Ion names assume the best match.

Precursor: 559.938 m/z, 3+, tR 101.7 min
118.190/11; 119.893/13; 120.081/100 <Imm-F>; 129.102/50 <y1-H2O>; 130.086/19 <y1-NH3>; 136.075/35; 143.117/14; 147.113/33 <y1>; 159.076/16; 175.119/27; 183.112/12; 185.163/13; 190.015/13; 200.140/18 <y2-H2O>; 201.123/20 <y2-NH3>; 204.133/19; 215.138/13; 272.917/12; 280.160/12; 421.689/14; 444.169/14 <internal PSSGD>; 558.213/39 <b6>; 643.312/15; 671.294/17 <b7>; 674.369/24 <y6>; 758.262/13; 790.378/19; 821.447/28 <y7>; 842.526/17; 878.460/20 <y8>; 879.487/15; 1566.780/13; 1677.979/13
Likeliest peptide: NPSSGDIEGFDIDIAK - probable, 90%
PTMs: none; Elemental formula: C72H112N18O28; Intensity explained: 53%; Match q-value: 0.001; From protein: Glutamine ABC transporter (Glutamine-binding lipoprotein) (BATR1942_11435, A0ABM5LZH1); Residues: 65-80; Organism: Bacillus atrophaeus; Precursor neutral mass: 1676.792 Da; Residues whose order the peaks leave open: N1-D6, D11-A15

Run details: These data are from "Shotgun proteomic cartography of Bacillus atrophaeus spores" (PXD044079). Taxon: Bacillus atrophaeus ATCC 9372. The sample: strain: ATCC 9372; material: spores; extract: SDS-PAGE single band, trypsin digest. Protein digestion was performed with trypsin. Instrument = Q Exactive HF.